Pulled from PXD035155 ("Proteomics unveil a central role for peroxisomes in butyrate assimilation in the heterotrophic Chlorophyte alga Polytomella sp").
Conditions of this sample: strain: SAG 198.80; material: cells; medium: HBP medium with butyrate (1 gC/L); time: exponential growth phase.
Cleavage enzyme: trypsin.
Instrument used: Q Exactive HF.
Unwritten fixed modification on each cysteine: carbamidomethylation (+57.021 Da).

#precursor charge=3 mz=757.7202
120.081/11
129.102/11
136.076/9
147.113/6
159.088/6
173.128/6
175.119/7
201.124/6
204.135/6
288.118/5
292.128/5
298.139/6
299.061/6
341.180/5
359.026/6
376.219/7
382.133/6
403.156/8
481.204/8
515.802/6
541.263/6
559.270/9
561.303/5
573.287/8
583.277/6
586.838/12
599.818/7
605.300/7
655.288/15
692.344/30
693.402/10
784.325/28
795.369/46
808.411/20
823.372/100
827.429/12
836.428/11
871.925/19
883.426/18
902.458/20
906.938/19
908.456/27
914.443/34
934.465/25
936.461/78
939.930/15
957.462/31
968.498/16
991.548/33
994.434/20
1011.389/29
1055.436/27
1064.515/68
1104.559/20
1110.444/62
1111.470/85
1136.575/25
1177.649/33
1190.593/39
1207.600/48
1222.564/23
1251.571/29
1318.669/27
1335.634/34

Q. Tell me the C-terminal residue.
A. K, lysine.

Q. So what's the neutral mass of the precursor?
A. Multiplying (m/z − 1.00728) by 3 gives a neutral mass of 2270.139 Da.

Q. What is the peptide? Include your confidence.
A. DRIGYSMIQAAEKDGFITAGK, 99%

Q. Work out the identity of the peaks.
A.
120.081,imm. F
129.102,y1-H2O
136.076,imm. Y
147.113,y1
204.135,y2
376.219,y4
559.270,b10-H2O(2+)
605.300,b5
692.344,b6
693.402,y7
808.411,y8
823.372,b7
883.426,b16-NH3(2+)
906.938,y17-NH3(2+)
936.461,b8
1064.515,b9
1136.575,y11
1190.593,y12-NH3
1318.669,y13-NH3
1335.634,b12